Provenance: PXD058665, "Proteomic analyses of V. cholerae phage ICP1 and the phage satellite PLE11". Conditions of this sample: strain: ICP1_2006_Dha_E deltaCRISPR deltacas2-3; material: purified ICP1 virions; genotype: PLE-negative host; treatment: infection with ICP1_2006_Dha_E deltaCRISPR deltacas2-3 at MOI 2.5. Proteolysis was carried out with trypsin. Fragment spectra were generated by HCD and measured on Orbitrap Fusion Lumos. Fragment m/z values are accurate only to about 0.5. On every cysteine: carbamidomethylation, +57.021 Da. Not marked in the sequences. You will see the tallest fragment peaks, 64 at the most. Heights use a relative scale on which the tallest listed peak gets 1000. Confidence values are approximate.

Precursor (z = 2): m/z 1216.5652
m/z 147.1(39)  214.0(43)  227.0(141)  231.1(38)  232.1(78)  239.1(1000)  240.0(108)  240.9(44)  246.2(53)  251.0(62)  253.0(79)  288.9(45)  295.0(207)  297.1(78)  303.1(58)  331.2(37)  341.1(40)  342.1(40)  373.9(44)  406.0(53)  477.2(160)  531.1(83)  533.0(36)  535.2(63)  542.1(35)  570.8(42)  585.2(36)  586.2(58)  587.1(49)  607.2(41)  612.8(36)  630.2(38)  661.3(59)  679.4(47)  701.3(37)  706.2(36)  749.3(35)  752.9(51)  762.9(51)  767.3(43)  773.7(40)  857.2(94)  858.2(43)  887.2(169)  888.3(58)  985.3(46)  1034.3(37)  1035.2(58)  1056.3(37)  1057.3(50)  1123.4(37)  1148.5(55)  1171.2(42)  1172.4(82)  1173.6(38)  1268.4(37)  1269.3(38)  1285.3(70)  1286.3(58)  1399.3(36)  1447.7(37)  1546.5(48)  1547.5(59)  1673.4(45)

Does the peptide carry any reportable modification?
Negative.

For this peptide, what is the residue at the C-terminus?
Lysine (K).

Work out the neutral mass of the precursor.
That works out to 2431.116 Da: (m/z − 1.00728) × 2.

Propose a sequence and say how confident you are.
TMGEWHDQADNIFPELAACVK
Chance of being right: 0.99

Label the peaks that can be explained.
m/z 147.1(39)[y(1)]  214.0(43)[unknown]  227.0(141)[unknown]  231.1(38)[unknown]  232.1(78)[unknown]  239.1(1000)[unknown]  240.0(108)[unknown]  240.9(44)[unknown]  246.2(53)[y(2)]  251.0(62)[unknown]  253.0(79)[unknown]  288.9(45)[unknown]  295.0(207)[unknown]  297.1(78)[unknown]  303.1(58)[unknown]  331.2(37)[unknown]  341.1(40)[unknown]  342.1(40)[unknown]  373.9(44)[unknown]  406.0(53)[y(3)]  477.2(160)[y(4)]  531.1(83)[y(5)-NH3]  533.0(36)[unknown]  535.2(63)[unknown]  542.1(35)[unknown]  570.8(42)[unknown]  585.2(36)[unknown]  586.2(58)[unknown]  587.1(49)[unknown]  607.2(41)[unknown]  612.8(36)[unknown]  630.2(38)[unknown]  661.3(59)[y(6)]  679.4(47)[unknown]  701.3(37)[unknown]  706.2(36)[unknown]  749.3(35)[unknown]  752.9(51)[unknown]  762.9(51)[unknown]  767.3(43)[unknown]  773.7(40)[unknown]  857.2(94)[b(7)]  858.2(43)[b(7) iso1]  887.2(169)[y(8)]  888.3(58)[y(8) iso1]  985.3(46)[b(8)]  1034.3(37)[y(9)]  1035.2(58)[unknown]  1056.3(37)[b(9)]  1057.3(50)[unknown]  1123.4(37)[unknown]  1148.5(55)[unknown]  1171.2(42)[b(10)]  1172.4(82)[unknown]  1173.6(38)[unknown]  1268.4(37)[b(11)-NH3]  1269.3(38)[unknown]  1285.3(70)[b(11)]  1286.3(58)[b(11) iso1]  1399.3(36)[unknown]  1447.7(37)[y(13)]  1546.5(48)[unknown]  1547.5(59)[unknown]  1673.4(45)[unknown]

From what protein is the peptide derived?
Conserved structural protein (ORF84, F1D1A6, Vibrio phage), residues 266 to 286.

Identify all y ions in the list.
y1, y2, y3, y4, y6, y8, y9 and y13.

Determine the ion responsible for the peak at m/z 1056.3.
m/z 1056.3, ion b(9), the first 9 residues (TMGEWHDQA), charge 1+.

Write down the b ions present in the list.
b7, b8, b9, b10 and b11.